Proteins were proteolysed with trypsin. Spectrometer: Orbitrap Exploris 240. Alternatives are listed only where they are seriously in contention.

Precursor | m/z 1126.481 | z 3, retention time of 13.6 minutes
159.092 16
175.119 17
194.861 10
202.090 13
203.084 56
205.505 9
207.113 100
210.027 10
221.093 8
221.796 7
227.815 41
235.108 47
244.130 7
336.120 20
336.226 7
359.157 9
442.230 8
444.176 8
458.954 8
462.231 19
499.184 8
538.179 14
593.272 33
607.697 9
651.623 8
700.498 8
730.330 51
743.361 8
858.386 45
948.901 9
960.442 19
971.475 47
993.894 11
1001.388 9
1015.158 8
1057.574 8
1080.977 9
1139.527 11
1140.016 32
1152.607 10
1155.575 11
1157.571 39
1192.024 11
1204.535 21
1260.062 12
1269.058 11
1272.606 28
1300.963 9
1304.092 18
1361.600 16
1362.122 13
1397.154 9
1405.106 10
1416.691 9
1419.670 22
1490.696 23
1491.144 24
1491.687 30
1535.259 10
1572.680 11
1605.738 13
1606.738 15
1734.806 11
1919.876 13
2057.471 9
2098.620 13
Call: AYYGDSDAQETQEWQDAFDSVLQHMGTER (very high)
PTMs: none; Explained intensity: 54%; Backbone bonds with an ion: 14 of 28
Explained peaks: imm(W) = 159.092, y1 = 175.119, a2 = 207.113, internal YG = 221.093, b2 = 235.108, internal YGD = 336.120, internal QET = 359.157, internal DAQE = 444.176, y4 = 462.231, internal YYGD = 499.184, y5 = 593.272, y6 = 730.330, y7 = 858.386, y16 2+ = 960.442, y8 = 971.475, y19 2+ = 1139.527, y10 = 1157.571, y11 = 1272.606, y12 = 1419.670, y13 = 1490.696, y13 isotope = 1491.687, y14 = 1605.738, y14 isotope = 1606.738, y16 = 1919.876